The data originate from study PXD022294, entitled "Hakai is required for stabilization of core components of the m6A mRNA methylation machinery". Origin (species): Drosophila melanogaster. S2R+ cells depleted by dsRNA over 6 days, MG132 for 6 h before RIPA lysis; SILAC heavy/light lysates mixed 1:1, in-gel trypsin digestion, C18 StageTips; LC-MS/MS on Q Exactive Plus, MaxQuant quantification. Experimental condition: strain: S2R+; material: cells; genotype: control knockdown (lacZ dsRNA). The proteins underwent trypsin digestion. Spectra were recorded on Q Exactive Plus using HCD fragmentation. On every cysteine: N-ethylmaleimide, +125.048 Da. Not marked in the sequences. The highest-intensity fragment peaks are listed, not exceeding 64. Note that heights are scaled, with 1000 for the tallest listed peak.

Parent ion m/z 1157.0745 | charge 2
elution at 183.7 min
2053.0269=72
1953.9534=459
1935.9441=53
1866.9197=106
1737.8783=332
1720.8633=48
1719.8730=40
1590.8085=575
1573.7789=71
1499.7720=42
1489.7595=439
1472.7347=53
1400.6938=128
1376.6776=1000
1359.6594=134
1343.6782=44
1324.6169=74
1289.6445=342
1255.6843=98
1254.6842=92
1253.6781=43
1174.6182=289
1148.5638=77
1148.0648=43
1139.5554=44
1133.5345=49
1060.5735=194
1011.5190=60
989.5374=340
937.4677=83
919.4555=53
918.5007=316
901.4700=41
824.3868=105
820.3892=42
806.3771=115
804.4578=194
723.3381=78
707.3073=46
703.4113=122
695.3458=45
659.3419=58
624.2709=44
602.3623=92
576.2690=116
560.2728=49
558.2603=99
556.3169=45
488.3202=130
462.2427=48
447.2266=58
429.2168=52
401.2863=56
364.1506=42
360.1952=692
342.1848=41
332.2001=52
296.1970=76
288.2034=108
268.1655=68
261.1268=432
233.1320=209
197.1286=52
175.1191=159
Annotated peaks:
175.1191	y1
288.2034	y2
401.2863	y3
488.3202	y4
602.3623	y5
703.4113	y6
804.4578	y7
918.5007	y8
989.5374	y9
1060.5735	y10
1174.6182	y11
1289.6445	y12
1376.6776	y13
1489.7595	y14
1590.8085	y15
1737.8783	y16
1866.9197	y17
1953.9534	y18
2053.0269	y19
261.1268	b2
360.1952	b3
447.2266	b4
576.2690	b5
723.3381	b6
824.3868	b7
937.4677	b8
1324.6169	b12
901.4700	y8-NH3
1359.6594	y13-NH3
1472.7347	y14-NH3
1573.7789	y15-NH3
1719.8730	y16-H2O
1720.8633	y16-NH3
1935.9441	y18-H2O
197.1286	b2-CH4SO
296.1970	b3-CH4SO
342.1848	b3-H2O
429.2168	b4-H2O
558.2603	b5-H2O
659.3419	b6-CH4SO
806.3771	b7-H2O
919.4555	b8-H2O
233.1320	a2
332.2001	a3
695.3458	a6
1148.0648	prec-H2O^2
1148.5638	prec-NH3^2
364.1506	int(SEF)
Putative IDs:
1) M[Oxidation]LVSEFTLSDNAANTTNSLLR, secure
Mods: oxidation on M1; Formula: C97H161N27O36S; Mass error: +1.1 ppm; Share of listed intensity explained: 90%; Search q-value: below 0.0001; Observed mass: 2312.134 Da